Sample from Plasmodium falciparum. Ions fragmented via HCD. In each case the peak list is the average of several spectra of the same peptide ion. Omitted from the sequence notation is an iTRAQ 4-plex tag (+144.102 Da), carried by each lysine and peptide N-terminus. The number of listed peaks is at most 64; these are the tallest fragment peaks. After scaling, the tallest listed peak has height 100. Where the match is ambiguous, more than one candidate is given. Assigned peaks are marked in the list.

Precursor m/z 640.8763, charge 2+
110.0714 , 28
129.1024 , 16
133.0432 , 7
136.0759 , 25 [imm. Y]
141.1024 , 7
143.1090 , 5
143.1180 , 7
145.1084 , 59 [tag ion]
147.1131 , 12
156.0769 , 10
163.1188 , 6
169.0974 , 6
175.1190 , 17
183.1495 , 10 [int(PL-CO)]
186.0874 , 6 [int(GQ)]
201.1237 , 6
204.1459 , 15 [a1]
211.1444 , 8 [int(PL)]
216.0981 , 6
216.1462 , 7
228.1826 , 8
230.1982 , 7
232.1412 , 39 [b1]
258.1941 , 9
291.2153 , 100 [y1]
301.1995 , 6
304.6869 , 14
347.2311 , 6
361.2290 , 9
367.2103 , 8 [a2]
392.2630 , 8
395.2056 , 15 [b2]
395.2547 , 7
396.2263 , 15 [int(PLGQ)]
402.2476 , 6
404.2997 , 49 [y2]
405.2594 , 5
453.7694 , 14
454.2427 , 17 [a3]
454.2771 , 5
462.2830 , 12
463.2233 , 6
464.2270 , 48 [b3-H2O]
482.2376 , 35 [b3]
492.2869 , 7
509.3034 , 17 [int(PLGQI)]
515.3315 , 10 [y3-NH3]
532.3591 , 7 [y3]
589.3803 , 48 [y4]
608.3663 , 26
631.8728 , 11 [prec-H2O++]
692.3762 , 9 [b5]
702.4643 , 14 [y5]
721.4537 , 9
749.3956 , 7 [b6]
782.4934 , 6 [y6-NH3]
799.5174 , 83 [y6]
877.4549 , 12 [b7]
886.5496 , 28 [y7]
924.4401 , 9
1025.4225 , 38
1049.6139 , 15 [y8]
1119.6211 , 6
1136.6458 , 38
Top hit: SYSPLGQIK, 99%
Modified residues: only the fixed ones
Calculated mass: 1279.7380 Da
Bonds covered: 8 of 8